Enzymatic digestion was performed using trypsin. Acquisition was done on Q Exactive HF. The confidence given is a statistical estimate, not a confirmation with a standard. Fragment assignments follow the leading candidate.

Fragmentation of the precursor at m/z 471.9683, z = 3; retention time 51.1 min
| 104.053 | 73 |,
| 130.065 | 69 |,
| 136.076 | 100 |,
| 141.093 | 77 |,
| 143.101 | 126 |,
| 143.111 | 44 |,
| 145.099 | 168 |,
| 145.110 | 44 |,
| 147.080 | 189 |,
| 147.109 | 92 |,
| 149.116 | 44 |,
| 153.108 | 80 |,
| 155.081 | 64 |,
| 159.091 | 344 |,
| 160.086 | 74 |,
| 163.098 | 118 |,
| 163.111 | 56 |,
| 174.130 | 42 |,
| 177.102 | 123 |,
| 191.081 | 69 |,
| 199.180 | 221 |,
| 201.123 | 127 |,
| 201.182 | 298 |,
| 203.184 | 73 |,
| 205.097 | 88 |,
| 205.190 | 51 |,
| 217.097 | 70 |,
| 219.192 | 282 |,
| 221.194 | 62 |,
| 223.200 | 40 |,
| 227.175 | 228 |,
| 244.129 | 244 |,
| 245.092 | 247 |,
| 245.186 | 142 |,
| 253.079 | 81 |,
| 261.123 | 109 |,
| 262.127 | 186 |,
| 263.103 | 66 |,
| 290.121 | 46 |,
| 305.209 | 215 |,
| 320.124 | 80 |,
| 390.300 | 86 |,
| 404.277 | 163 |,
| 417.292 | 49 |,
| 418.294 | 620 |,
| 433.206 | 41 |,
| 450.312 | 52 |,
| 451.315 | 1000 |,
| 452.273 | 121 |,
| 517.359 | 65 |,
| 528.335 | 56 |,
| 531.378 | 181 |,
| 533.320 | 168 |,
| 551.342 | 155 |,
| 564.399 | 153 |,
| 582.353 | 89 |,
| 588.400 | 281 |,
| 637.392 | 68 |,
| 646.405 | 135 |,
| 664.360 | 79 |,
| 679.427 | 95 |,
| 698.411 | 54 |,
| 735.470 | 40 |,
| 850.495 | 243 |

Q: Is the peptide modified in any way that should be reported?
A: Yep: an iTRAQ 8-plex tag on the N-terminus and an iTRAQ 8-plex tag on K7.

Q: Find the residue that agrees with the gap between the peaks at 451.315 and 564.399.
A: The difference is 113.084, which corresponds to leucine or isoleucine (L/I), residue mass 113.084.

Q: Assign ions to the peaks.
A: y1 = 451.315; y2 = 564.399; y3 = 679.427; b1 = 418.294; b2 = 531.378; b3 = 588.400; b4 = 735.470; b5 = 850.495; a1 = 390.300; int. GFD = 320.124; int. LGFD = 433.206; intact tag = 305.209

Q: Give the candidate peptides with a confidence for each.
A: [+304.2054]-LLGFDIK[+304.2054]
Confidence: confident

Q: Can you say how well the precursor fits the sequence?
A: The calculated m/z comes out at 471.9690, for an error of -1.5 ppm.

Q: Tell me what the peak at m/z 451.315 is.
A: Peak m/z 451.315 -> y1: the last residue (K), charge 1+.